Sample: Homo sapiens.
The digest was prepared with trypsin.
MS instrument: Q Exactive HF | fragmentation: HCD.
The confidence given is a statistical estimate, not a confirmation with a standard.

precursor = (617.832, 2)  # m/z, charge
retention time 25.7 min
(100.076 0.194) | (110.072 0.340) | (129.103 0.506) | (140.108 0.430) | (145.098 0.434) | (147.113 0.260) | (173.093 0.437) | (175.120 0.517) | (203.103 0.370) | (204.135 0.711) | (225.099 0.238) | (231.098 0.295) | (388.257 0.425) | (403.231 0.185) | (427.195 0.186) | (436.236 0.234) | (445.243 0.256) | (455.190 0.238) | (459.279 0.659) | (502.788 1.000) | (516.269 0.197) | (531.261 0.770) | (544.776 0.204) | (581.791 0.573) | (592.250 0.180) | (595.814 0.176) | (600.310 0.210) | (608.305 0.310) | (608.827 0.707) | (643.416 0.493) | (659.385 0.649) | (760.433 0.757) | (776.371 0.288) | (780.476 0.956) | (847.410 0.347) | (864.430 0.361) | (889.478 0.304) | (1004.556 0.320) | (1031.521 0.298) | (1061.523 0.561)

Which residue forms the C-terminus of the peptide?
Lysine [K].

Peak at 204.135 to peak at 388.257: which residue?
The spacing of 184.122 matches lysine (K) with propionylation, whose residue mass is 184.121.

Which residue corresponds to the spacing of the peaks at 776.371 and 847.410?
Delta = 71.039; match: alanine (A) (residue mass 71.037).

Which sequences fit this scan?
TESHHK[+56.0262]AK[+56.0262]GK
Conf.: 0.90

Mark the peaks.
502.79,y8^2
780.48,y6
204.14,y2
608.83,precursor-H2O^2
129.10,y1-H2O
643.42,y5
388.26,y3
203.10,a2
847.41,b7
110.07,imm H
1031.52,b8
231.10,b2
776.37,b6
147.11,y1
225.10,SH internal
455.19,b4
544.78,b9^2
516.27,b8^2
427.20,a4
592.25,b5

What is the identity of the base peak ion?
The ion y8^2 accounts for m/z 502.788: the last 8 residues (SHHKAKGK), charge 2+.